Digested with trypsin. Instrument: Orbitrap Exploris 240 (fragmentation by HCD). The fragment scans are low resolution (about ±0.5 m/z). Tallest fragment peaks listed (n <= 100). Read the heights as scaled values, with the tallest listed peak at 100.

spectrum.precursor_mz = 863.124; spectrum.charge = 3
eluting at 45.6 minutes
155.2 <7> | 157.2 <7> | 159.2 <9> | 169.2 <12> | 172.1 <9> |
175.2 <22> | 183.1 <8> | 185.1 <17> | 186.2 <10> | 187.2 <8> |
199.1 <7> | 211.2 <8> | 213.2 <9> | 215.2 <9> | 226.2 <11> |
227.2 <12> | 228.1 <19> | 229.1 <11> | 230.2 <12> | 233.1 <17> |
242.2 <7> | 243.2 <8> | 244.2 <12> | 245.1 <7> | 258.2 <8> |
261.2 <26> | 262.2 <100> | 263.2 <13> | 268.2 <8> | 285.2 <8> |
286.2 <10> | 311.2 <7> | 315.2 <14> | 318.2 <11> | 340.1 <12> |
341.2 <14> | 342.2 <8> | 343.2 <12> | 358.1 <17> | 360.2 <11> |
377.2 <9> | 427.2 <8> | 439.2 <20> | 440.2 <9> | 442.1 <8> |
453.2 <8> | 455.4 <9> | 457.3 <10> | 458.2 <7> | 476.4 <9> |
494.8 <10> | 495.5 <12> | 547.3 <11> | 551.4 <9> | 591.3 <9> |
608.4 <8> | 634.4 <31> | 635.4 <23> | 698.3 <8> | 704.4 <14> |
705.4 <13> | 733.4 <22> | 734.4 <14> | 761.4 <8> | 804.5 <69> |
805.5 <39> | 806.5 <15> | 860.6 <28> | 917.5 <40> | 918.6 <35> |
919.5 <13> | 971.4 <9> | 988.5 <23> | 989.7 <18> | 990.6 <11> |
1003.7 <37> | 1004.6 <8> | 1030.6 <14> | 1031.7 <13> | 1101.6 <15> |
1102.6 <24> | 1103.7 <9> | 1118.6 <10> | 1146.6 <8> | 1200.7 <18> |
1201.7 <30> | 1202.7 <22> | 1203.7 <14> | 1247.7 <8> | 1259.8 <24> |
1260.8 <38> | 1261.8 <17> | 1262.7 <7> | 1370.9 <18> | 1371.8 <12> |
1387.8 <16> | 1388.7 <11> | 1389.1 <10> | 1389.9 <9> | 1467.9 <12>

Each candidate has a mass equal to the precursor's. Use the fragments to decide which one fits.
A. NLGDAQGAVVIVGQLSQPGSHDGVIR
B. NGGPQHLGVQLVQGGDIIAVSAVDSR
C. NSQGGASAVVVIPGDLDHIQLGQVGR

B, NGGPQHLGVQLVQGGDIIAVSAVDSR.

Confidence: almost certain
Annotated peaks: {"b2-NH3": 155.2, "y1-H2O": 157.2, "b2": 172.1, "y1": 175.2, "b3-H2O": 211.2, "y2-H2O": 244.2, "y2": 262.2, "y3-NH3": 360.2, "y3": 377.2, "y4": 476.4, "b10²⁺": 494.8, "y5": 547.3, "b11²⁺": 551.4, "b6": 591.3, "y6": 634.4, "b7": 704.4, "y7": 733.4, "b8": 761.4, "y8": 804.5, "y8 iso1": 805.5, "b9": 860.6, "y9": 917.5, "b10": 988.5, "b10 iso1": 989.7, "y10": 1030.6, "b11": 1101.6, "b12": 1200.7, "y12": 1202.7, "y12 iso1": 1203.7, "y13": 1259.8, "y14": 1387.8, "y14 iso1": 1388.7}